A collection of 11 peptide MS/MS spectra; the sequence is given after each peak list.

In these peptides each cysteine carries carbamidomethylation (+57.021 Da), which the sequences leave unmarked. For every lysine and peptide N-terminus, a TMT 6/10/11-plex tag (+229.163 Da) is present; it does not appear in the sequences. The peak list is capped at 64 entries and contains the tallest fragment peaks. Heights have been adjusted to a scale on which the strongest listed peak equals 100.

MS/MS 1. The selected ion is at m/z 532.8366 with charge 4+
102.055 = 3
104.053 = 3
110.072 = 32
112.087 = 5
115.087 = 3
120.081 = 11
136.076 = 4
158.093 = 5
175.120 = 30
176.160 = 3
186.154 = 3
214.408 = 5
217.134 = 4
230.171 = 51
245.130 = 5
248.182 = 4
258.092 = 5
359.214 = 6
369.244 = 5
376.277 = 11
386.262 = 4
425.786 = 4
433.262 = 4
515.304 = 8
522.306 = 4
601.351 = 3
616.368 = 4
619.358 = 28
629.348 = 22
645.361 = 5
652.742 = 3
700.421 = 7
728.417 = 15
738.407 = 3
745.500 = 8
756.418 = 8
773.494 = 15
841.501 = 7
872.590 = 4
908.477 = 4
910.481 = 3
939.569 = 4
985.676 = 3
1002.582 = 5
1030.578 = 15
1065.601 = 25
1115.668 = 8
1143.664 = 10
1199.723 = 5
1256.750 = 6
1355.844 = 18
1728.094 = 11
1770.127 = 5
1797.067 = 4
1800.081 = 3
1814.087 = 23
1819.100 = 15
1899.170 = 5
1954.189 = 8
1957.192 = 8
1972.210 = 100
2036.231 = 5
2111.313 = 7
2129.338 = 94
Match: EGKPCIIIKLNR (confidence 99%)
Mods: only the fixed ones
Chemical formula: C87[13C]12H173N22[15N]3O23S
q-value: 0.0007
Protein match: Sodium/potassium-transporting ATPase subunit beta-1 (ATP1B1, P05026)
Precursor neutral mass: 2127.317 Da
Peak identities: y1 (175.120); y5 (872.590); y6 (985.676); y9 (1355.844); y11 (1770.127); b1 (359.214); b3 (773.494); b5 (1030.578); b6 (1143.664); b7 (1256.750); y1-NH3 (158.093); a3 (745.500); a5 (1002.582); a6 (1115.668); imm E (102.055); imm R-NH3 (112.087); whole tag (230.171)

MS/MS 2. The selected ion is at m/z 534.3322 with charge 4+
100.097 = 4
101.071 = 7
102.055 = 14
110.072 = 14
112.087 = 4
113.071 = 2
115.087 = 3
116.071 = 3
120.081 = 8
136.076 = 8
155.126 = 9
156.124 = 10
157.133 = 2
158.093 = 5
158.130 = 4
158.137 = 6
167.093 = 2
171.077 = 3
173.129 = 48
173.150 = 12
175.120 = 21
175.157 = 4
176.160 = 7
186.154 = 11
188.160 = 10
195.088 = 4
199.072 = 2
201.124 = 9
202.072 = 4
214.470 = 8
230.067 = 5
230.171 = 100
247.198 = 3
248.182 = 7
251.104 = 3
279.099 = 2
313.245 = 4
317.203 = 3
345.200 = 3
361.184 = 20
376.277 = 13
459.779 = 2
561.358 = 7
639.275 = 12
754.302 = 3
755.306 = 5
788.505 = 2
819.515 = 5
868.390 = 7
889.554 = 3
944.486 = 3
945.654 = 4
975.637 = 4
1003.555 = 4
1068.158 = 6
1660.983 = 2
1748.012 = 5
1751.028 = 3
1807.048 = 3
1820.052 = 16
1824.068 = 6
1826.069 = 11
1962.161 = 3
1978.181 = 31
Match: SGGKELEGKGQK (confidence 90%)
Mods: only the fixed ones
Chemical formula: C82[13C]16H168N20[15N]4O27
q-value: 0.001
Protein match: Midasin (MDN1, Q9NU22)
Precursor neutral mass: 2133.300 Da
Peak identities: y1 (376.277); y3 (561.358); y5 (975.637); b1 (317.203); b4 (788.505); imm Q (101.071); imm E (102.055); whole tag (230.171)

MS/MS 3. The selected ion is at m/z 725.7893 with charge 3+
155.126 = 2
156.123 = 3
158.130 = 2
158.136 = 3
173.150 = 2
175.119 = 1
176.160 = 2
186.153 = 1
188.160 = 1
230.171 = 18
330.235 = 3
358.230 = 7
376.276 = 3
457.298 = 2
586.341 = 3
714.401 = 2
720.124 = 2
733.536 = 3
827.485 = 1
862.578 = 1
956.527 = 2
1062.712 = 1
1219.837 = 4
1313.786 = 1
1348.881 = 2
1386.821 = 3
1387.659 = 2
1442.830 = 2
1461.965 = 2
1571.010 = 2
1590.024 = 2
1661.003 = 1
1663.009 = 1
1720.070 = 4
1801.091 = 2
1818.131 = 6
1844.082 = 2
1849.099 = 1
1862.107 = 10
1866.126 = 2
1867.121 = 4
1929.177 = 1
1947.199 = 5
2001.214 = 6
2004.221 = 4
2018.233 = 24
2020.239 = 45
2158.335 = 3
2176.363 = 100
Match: QVEQLEKEKK (confidence 99%)
Mods: only the fixed ones
Chemical formula: C86[13C]16H175N19[15N]4O27
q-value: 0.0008
Protein match: Eukaryotic translation initiation factor 3 subunit A (EIF3A, Q14152)
Precursor neutral mass: 2174.346 Da
Peak identities: y1 (376.276); y2 (733.536); y3 (862.578); y4 (1219.837); y5 (1348.881); y6 (1461.965); y7 (1590.024); y9 (1818.131); b1 (358.230); b2 (457.298); b3 (586.341); b4 (714.401); b5 (827.485); b6 (956.527); b7 (1313.786); b8 (1442.830); a1 (330.235); whole tag (230.171)

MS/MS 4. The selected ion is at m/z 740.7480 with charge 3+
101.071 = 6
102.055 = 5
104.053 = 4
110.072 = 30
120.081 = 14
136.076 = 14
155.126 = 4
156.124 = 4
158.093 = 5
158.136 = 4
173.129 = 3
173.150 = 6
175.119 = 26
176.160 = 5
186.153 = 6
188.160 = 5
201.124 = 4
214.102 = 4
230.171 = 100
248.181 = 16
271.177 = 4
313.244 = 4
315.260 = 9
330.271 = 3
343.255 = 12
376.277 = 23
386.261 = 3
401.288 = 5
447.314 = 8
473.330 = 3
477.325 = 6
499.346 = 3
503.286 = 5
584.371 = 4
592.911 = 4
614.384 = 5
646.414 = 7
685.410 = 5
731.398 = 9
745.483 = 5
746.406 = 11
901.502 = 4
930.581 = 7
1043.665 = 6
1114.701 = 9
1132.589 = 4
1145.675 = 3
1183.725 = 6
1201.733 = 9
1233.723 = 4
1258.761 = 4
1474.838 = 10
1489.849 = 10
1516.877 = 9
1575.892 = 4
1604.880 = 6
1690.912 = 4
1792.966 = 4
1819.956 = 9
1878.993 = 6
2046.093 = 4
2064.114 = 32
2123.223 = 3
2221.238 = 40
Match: ICIDKGLTDESEILR (confidence 99%)
Mods: only the fixed ones
Chemical formula: C90[13C]8H168N22[15N]2O31S
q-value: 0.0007
Protein match: Protein HID1 (HID1, Q8IV36)
Precursor neutral mass: 2219.222 Da
Peak identities: y1 (175.119); y3 (401.288); y6 (746.406); y10 (1132.589); y11 (1489.849); y12 (1604.880); b1 (343.255); b2 (503.286); b4 (731.398); b6 (1145.675); b7 (1258.761); b9 (1474.838); b11 (1690.912); b12 (1819.956); y1-NH3 (158.093); y2-NH3 (271.177); a1 (315.260); imm E (102.055); whole tag (230.171)

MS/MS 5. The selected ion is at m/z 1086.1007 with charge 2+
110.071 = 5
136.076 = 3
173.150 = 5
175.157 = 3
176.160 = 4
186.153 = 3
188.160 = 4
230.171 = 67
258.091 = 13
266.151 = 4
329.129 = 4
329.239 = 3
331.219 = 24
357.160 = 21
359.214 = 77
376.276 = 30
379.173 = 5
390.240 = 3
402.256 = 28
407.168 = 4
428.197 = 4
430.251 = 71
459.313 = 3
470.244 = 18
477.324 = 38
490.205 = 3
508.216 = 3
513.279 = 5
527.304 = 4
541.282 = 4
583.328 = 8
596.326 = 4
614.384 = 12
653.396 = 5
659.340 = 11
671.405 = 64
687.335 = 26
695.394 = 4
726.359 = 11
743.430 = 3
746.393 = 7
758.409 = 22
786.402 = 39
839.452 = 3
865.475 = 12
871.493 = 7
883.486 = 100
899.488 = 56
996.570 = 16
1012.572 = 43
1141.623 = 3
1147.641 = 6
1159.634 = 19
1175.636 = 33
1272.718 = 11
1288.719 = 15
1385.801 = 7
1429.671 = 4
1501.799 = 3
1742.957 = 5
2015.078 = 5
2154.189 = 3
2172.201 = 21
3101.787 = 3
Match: EAPCVLIYIPDGHTK (confidence 99%)
Mods: only the fixed ones
Chemical formula: C93[13C]8H161N21[15N]2O27S
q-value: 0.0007
Protein match: Bifunctional glutamate/proline--tRNA ligase (EPRS1, P07814)
Precursor neutral mass: 2170.187 Da
Peak identities: y1 (376.276); y2 (477.324); y3 (614.384); y4 (671.405); y6 (883.486); y7 (996.570); y8 (1159.634); y9 (1272.718); y10 (1385.801); b1 (359.214); b2 (430.251); b3 (527.304); b4 (687.335); b5 (786.402); b6 (899.488); b7 (1012.572); b8 (1175.636); b9 (1288.719); y2-H2O (459.313); y4-H2O (653.396); y6-H2O (865.475); y8-H2O (1141.623); a1 (331.219); a2 (402.256); a4 (659.340); a5 (758.409); a6 (871.493); a8 (1147.641); internal-PC (258.091); internal-APC (329.129); internal-PCV (357.160); internal-LIY (390.240); internal-PDGH (407.168); internal-APCV (428.197); internal-PCVL (470.244); internal-PDGHT (508.216); internal-PCVLI (583.328); internal-PCVLIY (746.393); imm H (110.071); imm Y (136.076); whole tag (230.171)

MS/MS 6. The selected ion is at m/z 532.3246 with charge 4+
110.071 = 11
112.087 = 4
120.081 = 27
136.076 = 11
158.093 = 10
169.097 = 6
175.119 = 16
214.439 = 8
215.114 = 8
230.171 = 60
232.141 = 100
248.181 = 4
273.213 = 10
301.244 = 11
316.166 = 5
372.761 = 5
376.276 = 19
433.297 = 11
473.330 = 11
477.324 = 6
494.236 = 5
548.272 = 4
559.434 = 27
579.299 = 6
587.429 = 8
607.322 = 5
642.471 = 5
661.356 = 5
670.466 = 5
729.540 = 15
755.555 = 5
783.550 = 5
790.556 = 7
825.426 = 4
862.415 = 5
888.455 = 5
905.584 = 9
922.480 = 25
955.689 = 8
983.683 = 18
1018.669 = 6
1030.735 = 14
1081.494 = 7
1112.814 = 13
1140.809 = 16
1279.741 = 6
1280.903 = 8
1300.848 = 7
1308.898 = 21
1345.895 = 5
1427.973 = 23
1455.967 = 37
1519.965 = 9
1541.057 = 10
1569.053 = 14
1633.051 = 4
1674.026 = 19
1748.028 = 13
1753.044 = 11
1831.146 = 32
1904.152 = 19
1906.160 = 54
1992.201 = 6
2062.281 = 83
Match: KM[+15.9949]LKPAFIFDGR (confidence 99%)
Mods: oxidation on M2
Chemical formula: C91[13C]12H167N20[15N]3O22S
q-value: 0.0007
Protein match: UDP-glucose 6-dehydrogenase (UGDH, O60701)
Precursor neutral mass: 2125.269 Da
Peak identities: y1 (175.119); y2 (232.141); y4 (494.236); y5 (607.322); y7 (825.426); y8 (922.480); y9 (1279.741); b1 (587.429); b7 (1519.965); b8 (1633.051); y1-NH3 (158.093); y2-NH3 (215.114); b2-CH4SO (670.466); b3-CH4SO (783.550); b4-CH4SO (1140.809); b6-CH4SO (1308.898); b7-CH4SO (1455.967); b8-CH4SO (1569.053); b10-CH4SO (1831.146); a1 (559.434); internal-PAF (316.166); imm R-NH3 (112.087); imm F (120.081); whole tag (230.171)

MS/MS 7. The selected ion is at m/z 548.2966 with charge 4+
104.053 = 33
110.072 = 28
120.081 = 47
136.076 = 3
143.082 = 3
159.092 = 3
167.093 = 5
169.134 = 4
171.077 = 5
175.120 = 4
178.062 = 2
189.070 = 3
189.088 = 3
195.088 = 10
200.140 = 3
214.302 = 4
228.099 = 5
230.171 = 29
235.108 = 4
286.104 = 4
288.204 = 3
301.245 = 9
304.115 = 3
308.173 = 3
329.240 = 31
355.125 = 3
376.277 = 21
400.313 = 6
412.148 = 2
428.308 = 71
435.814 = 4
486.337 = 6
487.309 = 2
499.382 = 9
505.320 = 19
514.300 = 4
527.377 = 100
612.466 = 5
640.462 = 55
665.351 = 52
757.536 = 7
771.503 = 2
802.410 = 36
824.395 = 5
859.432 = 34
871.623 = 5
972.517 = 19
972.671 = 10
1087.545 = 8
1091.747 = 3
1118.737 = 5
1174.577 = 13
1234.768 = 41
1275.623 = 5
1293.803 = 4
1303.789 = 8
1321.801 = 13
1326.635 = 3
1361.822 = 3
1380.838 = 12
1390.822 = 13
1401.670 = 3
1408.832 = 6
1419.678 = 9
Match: VVVLMGSTSDLGHCEK (confidence 99%)
Mods: only the fixed ones
Chemical formula: C88[13C]8H162N22[15N]2O29S2
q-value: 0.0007
Protein match: Bifunctional phosphoribosylaminoimidazole carboxylase/phosphoribosylaminoimidazole succinocarboxamide synthetase (PAICS, P22234)
Precursor neutral mass: 2189.157 Da
Peak identities: y1 (376.277); y2 (505.320); y3 (665.351); y4 (802.410); y5 (859.432); y6 (972.517); y7 (1087.545); y8 (1174.577); y9 (1275.623); y11 (1419.678); b1 (329.240); b2 (428.308); b3 (527.377); b4 (640.462); b5 (771.503); y2-H2O (487.309); y11-H2O (1401.670); a1 (301.245); a2 (400.313); a3 (499.382); a4 (612.466); internal-GH-CO (167.093); internal-ST-H2O (171.077); internal-MG (189.070); internal-ST (189.088); internal-GH (195.088); internal-TSD-H2O (286.104); internal-TSD (304.115); internal-LGH (308.173); imm M (104.053); imm H (110.072); whole tag (230.171)

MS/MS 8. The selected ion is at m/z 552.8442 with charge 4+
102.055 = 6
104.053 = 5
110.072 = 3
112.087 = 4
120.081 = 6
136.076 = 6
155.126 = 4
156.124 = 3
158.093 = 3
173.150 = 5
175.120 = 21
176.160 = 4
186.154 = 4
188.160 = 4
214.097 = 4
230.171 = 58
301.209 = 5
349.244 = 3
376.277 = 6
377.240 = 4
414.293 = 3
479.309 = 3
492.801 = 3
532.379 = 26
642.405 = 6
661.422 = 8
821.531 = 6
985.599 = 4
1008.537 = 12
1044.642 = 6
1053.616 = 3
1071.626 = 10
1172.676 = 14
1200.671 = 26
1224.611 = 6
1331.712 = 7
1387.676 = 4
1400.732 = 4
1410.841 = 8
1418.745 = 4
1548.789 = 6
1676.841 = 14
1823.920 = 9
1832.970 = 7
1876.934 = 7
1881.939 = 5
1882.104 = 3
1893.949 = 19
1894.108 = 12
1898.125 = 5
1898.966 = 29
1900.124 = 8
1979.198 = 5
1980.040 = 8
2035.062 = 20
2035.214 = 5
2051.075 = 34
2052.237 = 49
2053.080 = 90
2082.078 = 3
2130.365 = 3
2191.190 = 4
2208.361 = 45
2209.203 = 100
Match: AILDKTTNKCK (confidence 90%)
Mods: only the fixed ones
Chemical formula: C86[13C]16H178N20[15N]4O26S
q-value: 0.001
Precursor neutral mass: 2207.348 Da
Peak identities: y1 (376.277); b1 (301.209); b2 (414.293); b4 (642.405); parent (2208.361); whole tag (230.171)

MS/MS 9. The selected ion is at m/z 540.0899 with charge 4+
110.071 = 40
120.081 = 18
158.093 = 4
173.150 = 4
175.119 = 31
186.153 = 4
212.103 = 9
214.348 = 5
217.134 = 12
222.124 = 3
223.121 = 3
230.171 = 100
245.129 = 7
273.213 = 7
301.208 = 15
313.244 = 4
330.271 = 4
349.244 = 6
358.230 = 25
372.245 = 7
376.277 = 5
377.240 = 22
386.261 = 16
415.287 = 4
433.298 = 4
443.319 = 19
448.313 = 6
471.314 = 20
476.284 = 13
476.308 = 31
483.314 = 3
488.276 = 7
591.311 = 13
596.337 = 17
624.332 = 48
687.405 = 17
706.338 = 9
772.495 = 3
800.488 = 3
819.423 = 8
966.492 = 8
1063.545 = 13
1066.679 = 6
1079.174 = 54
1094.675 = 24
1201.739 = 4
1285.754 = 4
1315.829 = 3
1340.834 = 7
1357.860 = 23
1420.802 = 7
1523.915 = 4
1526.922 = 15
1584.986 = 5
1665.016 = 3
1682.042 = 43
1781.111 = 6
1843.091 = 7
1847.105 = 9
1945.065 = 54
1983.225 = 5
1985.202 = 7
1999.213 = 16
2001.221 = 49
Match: FVPNLPKEKLER (confidence 99%)
Mods: only the fixed ones
Chemical formula: C92[13C]12H172N21[15N]3O24
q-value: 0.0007
Protein match: Dipeptidyl peptidase 3 (DPP3, Q9NY33)
Precursor neutral mass: 2156.330 Da
Peak identities: y1 (175.119); y7 (1357.860); y9 (1584.986); y10 (1682.042); y11 (1781.111); b1 (377.240); b2 (476.308); b4 (687.405); b5 (800.488); b11 (1983.225); y1-NH3 (158.093); y7-NH3 (1340.834); y10-NH3 (1665.016); a1 (349.244); a2 (448.313); a5 (772.495); parent(2+) (1079.174); imm F (120.081); whole tag (230.171)

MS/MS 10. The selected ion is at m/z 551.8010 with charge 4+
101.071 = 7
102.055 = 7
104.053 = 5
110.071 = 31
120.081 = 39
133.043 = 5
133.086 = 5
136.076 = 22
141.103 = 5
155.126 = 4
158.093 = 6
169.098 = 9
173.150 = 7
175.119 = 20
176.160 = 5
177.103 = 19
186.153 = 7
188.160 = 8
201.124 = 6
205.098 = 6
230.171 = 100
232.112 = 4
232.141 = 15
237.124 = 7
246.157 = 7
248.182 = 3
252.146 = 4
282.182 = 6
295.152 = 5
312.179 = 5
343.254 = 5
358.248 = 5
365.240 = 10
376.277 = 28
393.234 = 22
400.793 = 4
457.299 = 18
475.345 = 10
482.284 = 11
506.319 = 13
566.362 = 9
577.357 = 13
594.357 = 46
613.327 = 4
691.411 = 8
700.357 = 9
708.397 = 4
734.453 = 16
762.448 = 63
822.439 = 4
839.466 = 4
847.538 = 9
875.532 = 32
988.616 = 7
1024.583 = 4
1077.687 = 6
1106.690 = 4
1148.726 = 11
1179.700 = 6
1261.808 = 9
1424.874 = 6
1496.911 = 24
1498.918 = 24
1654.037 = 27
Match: LNHPALLASTQESMGLHR (confidence 99%)
Mods: only the fixed ones
Chemical formula: C92[13C]4H159N28[15N]O28S
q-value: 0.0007
Protein match: Pleckstrin homology domain-containing family G member 2 (PLEKHG2, Q9H7P9)
Precursor neutral mass: 2203.175 Da
Peak identities: y1 (175.119); y2 (312.179); y4 (482.284); y5 (613.327); y6 (700.357); b1 (343.254); b2 (457.299); b3 (594.357); b4 (691.411); b5 (762.448); b6 (875.532); b7 (988.616); y1-NH3 (158.093); y2-NH3 (295.152); a3 (566.362); a5 (734.453); a6 (847.538); internal-PAL (282.182); imm Q (101.071); imm E (102.055); imm M (104.053); imm H (110.071); whole tag (230.171)

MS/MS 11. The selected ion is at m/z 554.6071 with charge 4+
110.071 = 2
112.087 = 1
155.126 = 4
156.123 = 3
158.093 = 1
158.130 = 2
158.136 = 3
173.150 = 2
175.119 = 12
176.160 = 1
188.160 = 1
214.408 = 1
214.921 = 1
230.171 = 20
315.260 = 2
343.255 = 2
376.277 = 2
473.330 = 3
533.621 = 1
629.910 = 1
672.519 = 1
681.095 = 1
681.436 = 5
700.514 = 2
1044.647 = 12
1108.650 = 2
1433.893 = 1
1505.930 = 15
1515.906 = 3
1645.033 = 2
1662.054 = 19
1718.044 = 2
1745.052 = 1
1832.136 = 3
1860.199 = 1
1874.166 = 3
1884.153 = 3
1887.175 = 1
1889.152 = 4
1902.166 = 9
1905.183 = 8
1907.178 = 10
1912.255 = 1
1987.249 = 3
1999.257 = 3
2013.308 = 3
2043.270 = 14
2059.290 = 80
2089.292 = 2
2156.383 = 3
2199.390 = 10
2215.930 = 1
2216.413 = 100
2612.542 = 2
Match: IKPKNSKQAER (confidence 90%)
Mods: only the fixed ones
Chemical formula: C87[13C]16H179N23[15N]4O25
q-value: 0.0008
Protein match: Small nuclear ribonucleoprotein-associated proteins B and B' (SNRPB, P14678)
Precursor neutral mass: 2214.399 Da
Peak identities: y1 (175.119); y9 (1515.906); b1 (343.255); b2 (700.514); b9 (1912.255); y1-NH3 (158.093); a1 (315.260); a2 (672.519); imm R-NH3 (112.087); whole tag (230.171)

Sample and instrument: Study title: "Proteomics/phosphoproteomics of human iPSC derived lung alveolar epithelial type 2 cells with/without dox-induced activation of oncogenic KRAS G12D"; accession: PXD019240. Sample organism: Homo sapiens. enzyme=trypsin. Spectra were acquired on Q Exactive HF-X. Fragment m/z values are singly charged equivalents where a charge could be assigned, and as recorded otherwise.